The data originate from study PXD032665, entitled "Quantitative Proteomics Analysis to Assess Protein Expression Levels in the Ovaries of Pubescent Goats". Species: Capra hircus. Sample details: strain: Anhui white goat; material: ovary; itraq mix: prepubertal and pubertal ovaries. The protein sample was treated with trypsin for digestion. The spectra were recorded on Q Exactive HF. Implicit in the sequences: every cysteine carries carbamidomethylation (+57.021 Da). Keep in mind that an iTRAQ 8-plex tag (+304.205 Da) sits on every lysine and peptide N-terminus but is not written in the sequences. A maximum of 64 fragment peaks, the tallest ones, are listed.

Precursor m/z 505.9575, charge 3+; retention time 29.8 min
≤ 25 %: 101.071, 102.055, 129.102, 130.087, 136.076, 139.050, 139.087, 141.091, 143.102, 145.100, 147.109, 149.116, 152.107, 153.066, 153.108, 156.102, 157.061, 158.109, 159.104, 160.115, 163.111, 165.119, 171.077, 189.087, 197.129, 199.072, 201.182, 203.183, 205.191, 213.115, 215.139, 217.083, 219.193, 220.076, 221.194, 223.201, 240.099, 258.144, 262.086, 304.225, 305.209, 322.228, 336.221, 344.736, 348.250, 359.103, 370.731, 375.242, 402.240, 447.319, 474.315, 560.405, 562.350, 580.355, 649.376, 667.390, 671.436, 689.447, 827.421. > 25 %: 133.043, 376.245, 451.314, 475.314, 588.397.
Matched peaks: 451.314: y1 +K | 580.355: y2 +E | 667.390: y3 +S | 827.421: y4 +C | 376.245: b1 +A | 475.314: b2 +V | 588.397: b3 +L | 689.447: b4 +T | 562.350: y2-H2O | 649.376: y3-H2O | 671.436: b4-H2O | 348.250: a1 | 447.319: a2 | 560.405: a3 | 215.139: LT internal | 262.086: TC internal | 102.055: imm(E) | 133.043: imm(C(cam)) | 305.209: cleaved tag
Candidate: AVLTCSEK, very high
Molecular formula: C51[13C]14H114N16[15N]2O20S; Error: -5.3 ppm; Share of listed intensity explained: 64%; Backbone bonds with an ion: 7 of 7